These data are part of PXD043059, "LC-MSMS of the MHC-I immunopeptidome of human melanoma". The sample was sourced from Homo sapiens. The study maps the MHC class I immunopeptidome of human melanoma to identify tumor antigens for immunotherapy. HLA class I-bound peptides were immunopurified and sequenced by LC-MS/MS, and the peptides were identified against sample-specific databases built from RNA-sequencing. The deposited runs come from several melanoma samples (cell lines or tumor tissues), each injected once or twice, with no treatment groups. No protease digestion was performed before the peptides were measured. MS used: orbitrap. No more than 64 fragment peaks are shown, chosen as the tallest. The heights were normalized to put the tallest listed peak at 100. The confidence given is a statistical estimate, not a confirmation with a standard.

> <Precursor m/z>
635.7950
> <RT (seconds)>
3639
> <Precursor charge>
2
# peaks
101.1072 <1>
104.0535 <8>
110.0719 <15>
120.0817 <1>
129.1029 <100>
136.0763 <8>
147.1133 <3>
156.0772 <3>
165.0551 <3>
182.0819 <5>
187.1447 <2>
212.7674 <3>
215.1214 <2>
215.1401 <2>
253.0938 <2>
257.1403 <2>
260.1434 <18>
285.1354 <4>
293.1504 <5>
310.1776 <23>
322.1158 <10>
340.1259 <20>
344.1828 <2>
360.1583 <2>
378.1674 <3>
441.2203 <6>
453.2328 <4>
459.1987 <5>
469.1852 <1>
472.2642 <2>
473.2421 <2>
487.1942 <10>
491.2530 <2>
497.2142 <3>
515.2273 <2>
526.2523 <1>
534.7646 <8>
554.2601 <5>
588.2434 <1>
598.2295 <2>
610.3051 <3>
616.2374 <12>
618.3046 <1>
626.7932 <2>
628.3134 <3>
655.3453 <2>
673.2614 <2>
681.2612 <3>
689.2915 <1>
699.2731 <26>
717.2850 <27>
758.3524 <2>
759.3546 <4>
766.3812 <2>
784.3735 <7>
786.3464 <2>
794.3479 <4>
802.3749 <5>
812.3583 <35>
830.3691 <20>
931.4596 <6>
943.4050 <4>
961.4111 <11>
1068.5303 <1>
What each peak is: 182.0819 = y1, 310.1776 = y2, 441.2203 = y3, 655.3453 = y5, 931.4596 = y7, 1068.5303 = y8, 534.7646 = y8(2+), 340.1259 = b3, 487.1942 = b4, 616.2374 = b5, 717.2850 = b6, 830.3691 = b7, 961.4111 = b8, 293.1504 = y2-17, 766.3812 = y6-18, 526.2523 = y8-17(2+), 322.1158 = b3-18, 469.1852 = b4-18, 598.2295 = b5-18, 699.2731 = b6-18, 812.3583 = b7-18, 943.4050 = b8-18, 459.1987 = a4, 588.2434 = a5, 689.2915 = a6, 802.3749 = a7, 626.7932 = p-18(2+), 187.1447 = TI-28 internal, 215.1401 = TI internal, 253.0938 = DH internal, 257.1403 = HF-28 internal, 260.1434 = MK internal, 285.1354 = HF internal, 344.1828 = ETI internal, 360.1583 = FET-18 internal, 378.1674 = FET internal, 491.2530 = FETI internal, 515.2273 = HFET internal, 101.1072 = imm. K, 104.0535 = imm. M, 110.0719 = imm. H, 120.0817 = imm. F, 136.0763 = imm. Y
Assignment: SDHFETIMKY
Match confidence: firm
Elemental formula: C57H83N13O18S
Monoisotopic mass: 1269.5700 Da
Mass error: +4.3 ppm
Species: Homo sapiens
Residues the ladder does not order: S1-D2